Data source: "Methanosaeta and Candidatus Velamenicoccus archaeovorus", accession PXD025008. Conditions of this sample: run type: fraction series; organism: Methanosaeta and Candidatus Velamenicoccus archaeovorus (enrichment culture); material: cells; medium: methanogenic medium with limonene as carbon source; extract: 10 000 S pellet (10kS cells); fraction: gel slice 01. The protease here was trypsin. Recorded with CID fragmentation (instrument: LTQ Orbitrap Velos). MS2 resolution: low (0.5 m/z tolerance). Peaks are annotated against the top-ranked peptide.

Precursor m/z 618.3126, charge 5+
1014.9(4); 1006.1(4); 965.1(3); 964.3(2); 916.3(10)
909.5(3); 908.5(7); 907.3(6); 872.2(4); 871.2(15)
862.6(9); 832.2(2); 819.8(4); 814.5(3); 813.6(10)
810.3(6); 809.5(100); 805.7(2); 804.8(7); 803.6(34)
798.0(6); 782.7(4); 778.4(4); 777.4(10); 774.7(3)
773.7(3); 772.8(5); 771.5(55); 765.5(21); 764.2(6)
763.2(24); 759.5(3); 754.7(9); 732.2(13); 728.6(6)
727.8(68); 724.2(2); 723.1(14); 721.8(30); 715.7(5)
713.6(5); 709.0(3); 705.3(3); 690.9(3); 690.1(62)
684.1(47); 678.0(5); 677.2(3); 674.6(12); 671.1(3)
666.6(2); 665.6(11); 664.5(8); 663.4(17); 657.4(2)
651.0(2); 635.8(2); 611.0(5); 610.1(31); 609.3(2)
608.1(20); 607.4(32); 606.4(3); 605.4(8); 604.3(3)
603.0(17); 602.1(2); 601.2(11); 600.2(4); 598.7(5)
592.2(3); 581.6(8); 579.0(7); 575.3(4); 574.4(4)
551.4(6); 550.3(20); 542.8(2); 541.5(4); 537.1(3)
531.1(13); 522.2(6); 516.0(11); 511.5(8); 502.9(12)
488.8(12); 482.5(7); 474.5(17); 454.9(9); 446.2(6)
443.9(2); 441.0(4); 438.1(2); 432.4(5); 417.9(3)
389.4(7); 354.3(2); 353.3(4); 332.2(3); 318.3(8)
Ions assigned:
y21^3: 809.5
y19^3: 727.8
y18^3: 690.1
y20^3: 771.5
y10^2: 610.1
b13^2: 763.2
b4: 550.3
y7^2: 474.5
b5: 663.4
b15^2: 871.2
y8^2: 531.1
y12^2: 732.2
y11^2: 674.6
b6: 777.4
y16^2: 916.3
b14^2: 813.6
b7^2: 454.9
b5 13C: 664.5
b7: 908.5
b4 13C: 551.4
b6 13C: 778.4
b7 13C: 909.5
Top candidate: DRDYINMIVHPAVTDEGTLIENRYPR
Posterior probability: 0.99
Alternatives: n/a
Molecular formula: C134H211N39O43S
Precursor error: +0.7 ppm
Explained intensity: 48%
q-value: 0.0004
Order not shown by the fragments: D1-Y4, V9-H10, P11-V13, G17-T18, I20-R26